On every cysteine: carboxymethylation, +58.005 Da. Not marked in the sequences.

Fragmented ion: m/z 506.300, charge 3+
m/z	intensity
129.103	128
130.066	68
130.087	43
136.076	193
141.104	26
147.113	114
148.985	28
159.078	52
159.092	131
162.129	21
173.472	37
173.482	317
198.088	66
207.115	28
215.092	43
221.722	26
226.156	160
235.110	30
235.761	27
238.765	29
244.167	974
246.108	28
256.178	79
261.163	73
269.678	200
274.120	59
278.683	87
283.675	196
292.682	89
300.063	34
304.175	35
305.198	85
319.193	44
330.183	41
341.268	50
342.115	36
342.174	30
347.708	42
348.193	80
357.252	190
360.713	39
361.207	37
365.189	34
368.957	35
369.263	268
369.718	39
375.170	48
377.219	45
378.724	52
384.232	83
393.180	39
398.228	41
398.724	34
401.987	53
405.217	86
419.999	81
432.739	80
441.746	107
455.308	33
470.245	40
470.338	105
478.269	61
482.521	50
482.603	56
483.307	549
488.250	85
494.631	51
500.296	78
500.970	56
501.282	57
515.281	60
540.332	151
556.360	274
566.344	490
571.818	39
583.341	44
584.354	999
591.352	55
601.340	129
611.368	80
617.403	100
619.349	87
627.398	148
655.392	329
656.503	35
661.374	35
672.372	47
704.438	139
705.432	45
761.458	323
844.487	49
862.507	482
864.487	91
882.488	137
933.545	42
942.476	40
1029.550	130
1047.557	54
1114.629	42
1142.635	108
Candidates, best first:
* RVINTATGSFLLPK (0.99)
Elemental formula: C69H117N19O19 | Explained intensity: 68% | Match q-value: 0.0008 | Species: Mytilus edulis | Neutral mass: 1515.878 Da | Order taken from the database: R1-V2
Explained peaks: b5+ = 584.354, y2+ = 244.167, b4+ = 483.307, b5-H2O+ = 566.344, y8+ = 862.507, b6+ = 655.392, y7+ = 761.458, a5+ = 556.360, b3+ = 369.263, b5-H2O++ = 283.675, y3+ = 357.252, y2-H2O+ = 226.156, a6+ = 627.398, y6+ = 704.438, b9-H2O+ = 882.488, b10-H2O+ = 1029.550, y1-H2O+ = 129.103, y1+ = 147.113, b11-H2O+ = 1142.635, b9-H2O++ = 441.746, y4+ = 470.338, y5+ = 617.403, b5++ = 292.682, int. GSFL = 405.217, int. SFL = 348.193, b2+ = 256.178, p-H2O+++ = 500.296, int. FL = 261.163, b10-H2O++ = 515.281, b10+ = 1047.557, int. TG = 159.078, b7++ = 378.724, a3+ = 341.268, b6-H2O++ = 319.193, y1-NH3+ = 130.087, y9+ = 933.545, int. SFL-H2O = 330.183, b8-H2O++ = 398.228, b7-H2O++ = 369.718, b11-H2O++ = 571.818, int. TGSF = 393.180, b8-NH3++ = 398.724, a4+ = 455.308, int. SF = 235.110, int. TGS = 246.108, int. SF-CO = 207.115

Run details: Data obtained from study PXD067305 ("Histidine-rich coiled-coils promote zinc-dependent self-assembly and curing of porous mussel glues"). Species: Mytilus edulis. Proteins were cut into peptides with trypsin. MS instrument: Orbitrap Fusion.